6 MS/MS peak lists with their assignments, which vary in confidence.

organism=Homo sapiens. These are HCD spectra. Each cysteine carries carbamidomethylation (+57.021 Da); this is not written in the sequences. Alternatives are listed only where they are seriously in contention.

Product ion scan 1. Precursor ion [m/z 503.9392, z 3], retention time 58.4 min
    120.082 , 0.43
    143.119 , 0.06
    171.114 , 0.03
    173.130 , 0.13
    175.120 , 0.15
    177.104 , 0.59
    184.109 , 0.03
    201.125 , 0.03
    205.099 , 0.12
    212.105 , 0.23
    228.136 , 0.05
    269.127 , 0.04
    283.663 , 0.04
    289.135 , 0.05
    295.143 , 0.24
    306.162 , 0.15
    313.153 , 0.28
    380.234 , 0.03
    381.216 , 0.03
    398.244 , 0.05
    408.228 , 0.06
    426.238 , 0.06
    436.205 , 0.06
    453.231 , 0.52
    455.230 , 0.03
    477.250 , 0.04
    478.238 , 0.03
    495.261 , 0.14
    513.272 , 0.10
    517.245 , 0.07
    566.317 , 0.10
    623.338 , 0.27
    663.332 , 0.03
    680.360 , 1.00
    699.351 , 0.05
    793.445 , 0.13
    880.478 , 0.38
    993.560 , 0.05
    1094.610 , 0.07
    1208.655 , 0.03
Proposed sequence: GFPNTISIGGLFMR - very strong
Chemical formula: C69H108N18O18S; Intensity explained: 93%; Organism: Homo sapiens
Marked peaks:
    120.082 , 0.43 [F immonium]
    143.119 , 0.06 [int IG-CO]
    171.114 , 0.03 [int IG]
    173.130 , 0.13 [int IS-CO]
    175.120 , 0.15 [y1]
    177.104 , 0.59 [a2]
    184.109 , 0.03 [int PN-CO]
    201.125 , 0.03 [int IS]
    205.099 , 0.12 [b2]
    212.105 , 0.23 [int PN]
    228.136 , 0.05 [int IGG]
    269.127 , 0.04 [unknown]
    283.663 , 0.04 [y4(2+)]
    289.135 , 0.05 [y2-NH3]
    295.143 , 0.24 [int PNT-H2O]
    306.162 , 0.15 [y2]
    313.153 , 0.28 [int PNT]
    380.234 , 0.03 [unknown]
    381.216 , 0.03 [unknown]
    398.244 , 0.05 [unknown]
    408.228 , 0.06 [unknown]
    426.238 , 0.06 [int PNTI]
    436.205 , 0.06 [y3-NH3]
    453.231 , 0.52 [y3]
    455.230 , 0.03 [unknown]
    477.250 , 0.04 [unknown]
    478.238 , 0.03 [unknown]
    495.261 , 0.14 [unknown]
    513.272 , 0.10 [int PNTIS]
    517.245 , 0.07 [b5]
    566.317 , 0.10 [y4]
    623.338 , 0.27 [y5]
    663.332 , 0.03 [y6-NH3]
    680.360 , 1.00 [y6]
    699.351 , 0.05 [b7-H2O]
    793.445 , 0.13 [y7]
    880.478 , 0.38 [y8]
    993.560 , 0.05 [y9]
    1094.610 , 0.07 [y10]
    1208.655 , 0.03 [y11]

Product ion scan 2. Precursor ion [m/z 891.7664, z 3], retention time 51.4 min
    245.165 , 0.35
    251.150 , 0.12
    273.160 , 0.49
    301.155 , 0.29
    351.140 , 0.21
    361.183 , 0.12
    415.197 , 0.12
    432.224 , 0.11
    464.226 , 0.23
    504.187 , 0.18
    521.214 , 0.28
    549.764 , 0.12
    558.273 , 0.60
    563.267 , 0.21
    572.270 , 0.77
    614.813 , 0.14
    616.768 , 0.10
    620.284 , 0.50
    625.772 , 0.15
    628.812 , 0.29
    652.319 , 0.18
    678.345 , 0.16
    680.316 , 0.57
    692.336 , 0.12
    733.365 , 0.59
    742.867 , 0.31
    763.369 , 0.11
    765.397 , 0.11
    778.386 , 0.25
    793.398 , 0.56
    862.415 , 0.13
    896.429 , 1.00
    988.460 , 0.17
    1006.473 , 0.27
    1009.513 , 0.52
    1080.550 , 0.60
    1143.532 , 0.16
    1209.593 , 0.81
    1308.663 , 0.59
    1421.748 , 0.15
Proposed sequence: AFVNQ[Deamidated]HLCGSHLVEALYLVCGER - moderate; else AFVNQHLCGSHLVEALYLVCGER as its M+1 isotope - very weak; else AFVN[Deamidated]QHLCGSHLVEALYLVCGER - very weak
Marked peaks for the first candidate:
    245.165 , 0.35 [unknown]
    251.150 , 0.12 [int HL]
    273.160 , 0.49 [unknown]
    301.155 , 0.29 [unknown]
    351.140 , 0.21 [unknown]
    361.183 , 0.12 [y3]
    415.197 , 0.12 [b4-NH3]
    432.224 , 0.11 [b4]
    464.226 , 0.23 [unknown]
    504.187 , 0.18 [y4-NH3]
    521.214 , 0.28 [y4]
    549.764 , 0.12 [unknown]
    558.273 , 0.60 [unknown]
    563.267 , 0.21 [unknown]
    572.270 , 0.77 [unknown]
    614.813 , 0.14 [unknown]
    616.768 , 0.10 [unknown]
    620.284 , 0.50 [y5]
    625.772 , 0.15 [unknown]
    628.812 , 0.29 [unknown]
    652.319 , 0.18 [unknown]
    678.345 , 0.16 [unknown]
    680.316 , 0.57 [b6-H2O]
    692.336 , 0.12 [unknown]
    733.365 , 0.59 [y6]
    742.867 , 0.31 [unknown]
    763.369 , 0.11 [unknown]
    765.397 , 0.11 [unknown]
    778.386 , 0.25 [unknown]
    793.398 , 0.56 [b7-H2O]
    862.415 , 0.13 [unknown]
    896.429 , 1.00 [y7]
    988.460 , 0.17 [unknown]
    1006.473 , 0.27 [unknown]
    1009.513 , 0.52 [y8]
    1080.550 , 0.60 [y9]
    1143.532 , 0.16 [unknown]
    1209.593 , 0.81 [y10]
    1308.663 , 0.59 [y11]
    1421.748 , 0.15 [y12]

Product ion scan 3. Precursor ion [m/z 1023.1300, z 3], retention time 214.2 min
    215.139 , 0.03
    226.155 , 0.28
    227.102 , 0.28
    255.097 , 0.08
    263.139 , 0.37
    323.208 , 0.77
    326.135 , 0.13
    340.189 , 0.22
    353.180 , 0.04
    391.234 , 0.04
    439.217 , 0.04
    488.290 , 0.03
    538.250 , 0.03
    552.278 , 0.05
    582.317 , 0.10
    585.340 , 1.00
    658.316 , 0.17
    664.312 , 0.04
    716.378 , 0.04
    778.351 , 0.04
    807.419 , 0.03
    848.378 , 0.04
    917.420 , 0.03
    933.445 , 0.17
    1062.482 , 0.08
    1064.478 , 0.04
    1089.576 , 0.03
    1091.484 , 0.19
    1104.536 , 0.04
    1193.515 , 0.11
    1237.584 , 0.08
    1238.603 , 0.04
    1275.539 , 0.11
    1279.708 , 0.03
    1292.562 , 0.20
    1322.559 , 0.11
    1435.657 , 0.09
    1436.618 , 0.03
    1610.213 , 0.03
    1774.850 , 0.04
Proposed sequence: NSPDTNKYEGWPELLEMEGCMPPKPF as its M+1 isotope - strong
Chemical formula: C136H200N32O43S3; Intensity explained: 76%; Organism: Homo sapiens
Marked peaks:
    215.139 , 0.03 [unknown]
    226.155 , 0.28 [int PK]
    227.102 , 0.28 [int PE]
    255.097 , 0.08 [unknown]
    263.139 , 0.37 [y2]
    323.208 , 0.77 [int PPK]
    326.135 , 0.13 [unknown]
    340.189 , 0.22 [int PEL]
    353.180 , 0.04 [unknown]
    391.234 , 0.04 [y3]
    439.217 , 0.04 [unknown]
    488.290 , 0.03 [y4]
    538.250 , 0.03 [unknown]
    552.278 , 0.05 [unknown]
    582.317 , 0.10 [int PELLE]
    585.340 , 1.00 [y5]
    658.316 , 0.17 [unknown]
    664.312 , 0.04 [unknown]
    716.378 , 0.04 [y6]
    778.351 , 0.04 [unknown]
    807.419 , 0.03 [unknown]
    848.378 , 0.04 [unknown]
    917.420 , 0.03 [unknown]
    933.445 , 0.17 [y8]
    1062.482 , 0.08 [y9]
    1064.478 , 0.04 [unknown]
    1089.576 , 0.03 [unknown]
    1091.484 , 0.19 [unknown]
    1104.536 , 0.04 [unknown]
    1193.515 , 0.11 [y10]
    1237.584 , 0.08 [unknown]
    1238.603 , 0.04 [unknown]
    1275.539 , 0.11 [b11-NH3]
    1279.708 , 0.03 [unknown]
    1292.562 , 0.20 [b11]
    1322.559 , 0.11 [y11]
    1435.657 , 0.09 [y12]
    1436.618 , 0.03 [unknown]
    1610.213 , 0.03 [unknown]
    1774.850 , 0.04 [y15]

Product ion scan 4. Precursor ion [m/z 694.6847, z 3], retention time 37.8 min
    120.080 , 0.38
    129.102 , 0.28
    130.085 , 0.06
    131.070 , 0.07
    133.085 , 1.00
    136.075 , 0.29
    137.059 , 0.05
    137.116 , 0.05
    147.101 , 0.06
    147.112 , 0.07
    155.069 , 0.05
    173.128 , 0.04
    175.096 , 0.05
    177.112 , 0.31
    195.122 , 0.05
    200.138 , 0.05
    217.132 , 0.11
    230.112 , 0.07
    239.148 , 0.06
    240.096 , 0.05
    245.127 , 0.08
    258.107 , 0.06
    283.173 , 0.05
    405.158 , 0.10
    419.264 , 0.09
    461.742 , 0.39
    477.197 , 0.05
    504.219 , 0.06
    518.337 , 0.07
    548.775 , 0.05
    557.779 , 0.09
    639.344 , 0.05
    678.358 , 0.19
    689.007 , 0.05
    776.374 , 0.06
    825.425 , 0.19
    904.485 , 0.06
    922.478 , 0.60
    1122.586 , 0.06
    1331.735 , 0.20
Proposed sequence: QETYKYFSLPFCVGSKK - very strong
Chemical formula: C97H144N22O27S; Intensity explained: 53%; Organism: Homo sapiens
Marked peaks:
    120.080 , 0.38 [F immonium]
    129.102 , 0.28 [y1-H2O]
    130.085 , 0.06 [y1-NH3]
    131.070 , 0.07 [unknown]
    133.085 , 1.00 [unknown]
    136.075 , 0.29 [Y immonium]
    137.059 , 0.05 [unknown]
    137.116 , 0.05 [unknown]
    147.101 , 0.06 [unknown]
    147.112 , 0.07 [y1]
    155.069 , 0.05 [unknown]
    173.128 , 0.04 [unknown]
    175.096 , 0.05 [unknown]
    177.112 , 0.31 [unknown]
    195.122 , 0.05 [unknown]
    200.138 , 0.05 [unknown]
    217.132 , 0.11 [int PF-CO]
    230.112 , 0.07 [a2]
    239.148 , 0.06 [unknown]
    240.096 , 0.05 [b2-H2O]
    245.127 , 0.08 [int PF]
    258.107 , 0.06 [b2]
    283.173 , 0.05 [unknown]
    405.158 , 0.10 [int PFC]
    419.264 , 0.09 [unknown]
    461.742 , 0.39 [y8(2+)]
    477.197 , 0.05 [unknown]
    504.219 , 0.06 [unknown]
    518.337 , 0.07 [unknown]
    548.775 , 0.05 [unknown]
    557.779 , 0.09 [unknown]
    639.344 , 0.05 [unknown]
    678.358 , 0.19 [y6]
    689.007 , 0.05 [precursor-NH3(3+)]
    776.374 , 0.06 [unknown]
    825.425 , 0.19 [y7]
    904.485 , 0.06 [unknown]
    922.478 , 0.60 [y8]
    1122.586 , 0.06 [y10]
    1331.735 , 0.20 [unknown]

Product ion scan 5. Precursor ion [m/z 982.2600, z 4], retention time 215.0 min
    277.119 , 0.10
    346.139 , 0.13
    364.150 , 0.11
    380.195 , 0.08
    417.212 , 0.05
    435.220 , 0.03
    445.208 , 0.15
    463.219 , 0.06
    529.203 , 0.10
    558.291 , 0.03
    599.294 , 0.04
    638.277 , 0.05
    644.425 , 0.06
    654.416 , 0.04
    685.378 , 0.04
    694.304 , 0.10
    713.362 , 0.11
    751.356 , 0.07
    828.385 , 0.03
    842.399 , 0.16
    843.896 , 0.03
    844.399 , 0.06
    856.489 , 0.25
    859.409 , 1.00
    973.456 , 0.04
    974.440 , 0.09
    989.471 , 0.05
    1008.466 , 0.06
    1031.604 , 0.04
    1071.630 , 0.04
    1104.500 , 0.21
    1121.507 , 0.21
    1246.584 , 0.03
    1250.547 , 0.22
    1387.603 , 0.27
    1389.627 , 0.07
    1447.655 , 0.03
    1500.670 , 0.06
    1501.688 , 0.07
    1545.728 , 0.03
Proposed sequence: LSMAAVLSFSTRLFAVLRFESVIHEFDPYFNYR - strong
Chemical formula: C185H273N45O48S; Intensity explained: 60%; Organism: Homo sapiens
Marked peaks:
    277.119 , 0.10 [int FE]
    346.139 , 0.13 [int FES-H2O]
    364.150 , 0.11 [int FES]
    380.195 , 0.08 [int IHE]
    417.212 , 0.05 [unknown]
    435.220 , 0.03 [unknown]
    445.208 , 0.15 [unknown]
    463.219 , 0.06 [int FESV]
    529.203 , 0.10 [int HEFD]
    558.291 , 0.03 [unknown]
    599.294 , 0.04 [y4]
    638.277 , 0.05 [unknown]
    644.425 , 0.06 [unknown]
    654.416 , 0.04 [unknown]
    685.378 , 0.04 [unknown]
    694.304 , 0.10 [y10(2+)]
    713.362 , 0.11 [unknown]
    751.356 , 0.07 [unknown]
    828.385 , 0.03 [unknown]
    842.399 , 0.16 [unknown]
    843.896 , 0.03 [y13(2+)]
    844.399 , 0.06 [y13(2+) 13C]
    856.489 , 0.25 [unknown]
    859.409 , 1.00 [y6]
    973.456 , 0.04 [unknown]
    974.440 , 0.09 [y7]
    989.471 , 0.05 [unknown]
    1008.466 , 0.06 [unknown]
    1031.604 , 0.04 [unknown]
    1071.630 , 0.04 [unknown]
    1104.500 , 0.21 [unknown]
    1121.507 , 0.21 [y8]
    1246.584 , 0.03 [unknown]
    1250.547 , 0.22 [y9]
    1387.603 , 0.27 [y10]
    1389.627 , 0.07 [unknown]
    1447.655 , 0.03 [unknown]
    1500.670 , 0.06 [y11]
    1501.688 , 0.07 [unknown]
    1545.728 , 0.03 [unknown]

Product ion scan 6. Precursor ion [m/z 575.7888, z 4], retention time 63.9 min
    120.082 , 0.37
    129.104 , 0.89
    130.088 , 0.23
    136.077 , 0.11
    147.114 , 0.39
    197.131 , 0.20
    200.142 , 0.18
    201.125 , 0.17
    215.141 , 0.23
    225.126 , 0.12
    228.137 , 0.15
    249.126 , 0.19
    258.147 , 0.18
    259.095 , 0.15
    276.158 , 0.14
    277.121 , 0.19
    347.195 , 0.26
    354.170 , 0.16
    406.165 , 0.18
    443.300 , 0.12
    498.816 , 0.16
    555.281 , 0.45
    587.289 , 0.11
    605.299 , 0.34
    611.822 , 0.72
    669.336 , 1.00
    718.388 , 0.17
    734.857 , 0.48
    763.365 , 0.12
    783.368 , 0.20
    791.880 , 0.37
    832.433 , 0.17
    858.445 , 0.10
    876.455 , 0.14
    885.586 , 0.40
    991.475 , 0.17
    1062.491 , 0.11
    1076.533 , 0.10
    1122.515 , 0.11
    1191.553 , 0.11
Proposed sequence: AKFEELNMDLFRSTM[Oxidation]KPVQ - strong
Chemical formula: C101H162N26O31S2; Intensity explained: 35%; Organism: Homo sapiens
Marked peaks:
    120.082 , 0.37 [F immonium]
    129.104 , 0.89 [unknown]
    130.088 , 0.23 [unknown]
    136.077 , 0.11 [unknown]
    147.114 , 0.39 [unknown]
    197.131 , 0.20 [unknown]
    200.142 , 0.18 [b2]
    201.125 , 0.17 [unknown]
    215.141 , 0.23 [unknown]
    225.126 , 0.12 [unknown]
    228.137 , 0.15 [unknown]
    249.126 , 0.19 [unknown]
    258.147 , 0.18 [unknown]
    259.095 , 0.15 [unknown]
    276.158 , 0.14 [unknown]
    277.121 , 0.19 [unknown]
    347.195 , 0.26 [unknown]
    354.170 , 0.16 [unknown]
    406.165 , 0.18 [unknown]
    443.300 , 0.12 [unknown]
    498.816 , 0.16 [unknown]
    555.281 , 0.45 [unknown]
    587.289 , 0.11 [b5-H2O]
    605.299 , 0.34 [b5]
    611.822 , 0.72 [unknown]
    669.336 , 1.00 [y11(2+)]
    718.388 , 0.17 [b6]
    734.857 , 0.48 [y12(2+)]
    763.365 , 0.12 [unknown]
    783.368 , 0.20 [y13-NH3(2+)]
    791.880 , 0.37 [y13(2+)]
    832.433 , 0.17 [b7]
    858.445 , 0.10 [unknown]
    876.455 , 0.14 [unknown]
    885.586 , 0.40 [unknown]
    991.475 , 0.17 [unknown]
    1062.491 , 0.11 [unknown]
    1076.533 , 0.10 [unknown]
    1122.515 , 0.11 [unknown]
    1191.553 , 0.11 [b10]